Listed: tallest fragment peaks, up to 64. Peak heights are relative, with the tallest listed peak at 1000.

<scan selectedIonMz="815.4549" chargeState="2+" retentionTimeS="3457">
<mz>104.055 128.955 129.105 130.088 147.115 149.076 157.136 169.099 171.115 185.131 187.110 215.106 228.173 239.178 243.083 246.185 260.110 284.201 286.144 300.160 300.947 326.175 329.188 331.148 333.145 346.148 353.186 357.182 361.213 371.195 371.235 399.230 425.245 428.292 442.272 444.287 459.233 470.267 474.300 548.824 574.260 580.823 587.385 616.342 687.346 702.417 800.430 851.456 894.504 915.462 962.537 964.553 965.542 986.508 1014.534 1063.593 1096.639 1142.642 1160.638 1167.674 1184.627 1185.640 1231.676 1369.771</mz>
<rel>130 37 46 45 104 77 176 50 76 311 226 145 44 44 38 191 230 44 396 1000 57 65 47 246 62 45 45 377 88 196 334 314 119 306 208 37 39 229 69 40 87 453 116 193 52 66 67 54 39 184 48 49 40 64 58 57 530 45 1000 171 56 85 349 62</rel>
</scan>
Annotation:
- 1160.638: y10+
- 300.160: b3+
- 1096.639: y10-CH4SO+
- 580.823: y10++
- 286.144: internal ADV
- 357.182: internal ADVA
- 1231.676: y11+
- 371.235: a4+
- 399.230: b4+
- 185.131: b2+
- 470.267: b5+
- 187.110: internal DV-CO
- 442.272: a5+
- 616.342: y11++
- 246.185: y2+
- 157.136: a2+
- 1167.674: y11-CH4SO+
- 215.106: internal DV
- 104.055: imm(M)
- 587.385: y5+
- 147.115: y1+
- 361.213: y3+
- 574.260: internal PTM(ox)LD
- 171.115: internal VA
- 474.300: y4+
- 702.417: y6+
- 1063.593: y9+
- 687.346: internal PTM(ox)LDL
- 169.099: internal AP
- 962.537: y8+
- 129.105: y1-H2O+
- 346.148: internal PTM(ox)
- 130.088: y1-NH3+
- 228.173: y2-H2O+
- 548.824: y10-CH4SO++
- 459.233: internal PTM(ox)L
Candidates:
1. LADVAPTM(ox)LDLLDVK (0.99)
Theoretical neutral mass: 1628.8695 Da
Precursor error: +15.8 ppm
Backbone bonds with an ion: 12 of 14
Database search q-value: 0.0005
Neutral mass: 1628.895 Da

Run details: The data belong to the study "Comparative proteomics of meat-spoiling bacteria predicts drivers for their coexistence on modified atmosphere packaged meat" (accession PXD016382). Conditions of this sample: material: bacterial cells; medium: meat simulation medium; time: exponential growth phase. Peptides were produced with trypsin as the protease. Instrument = Q Exactive HF-X; fragmentation = HCD.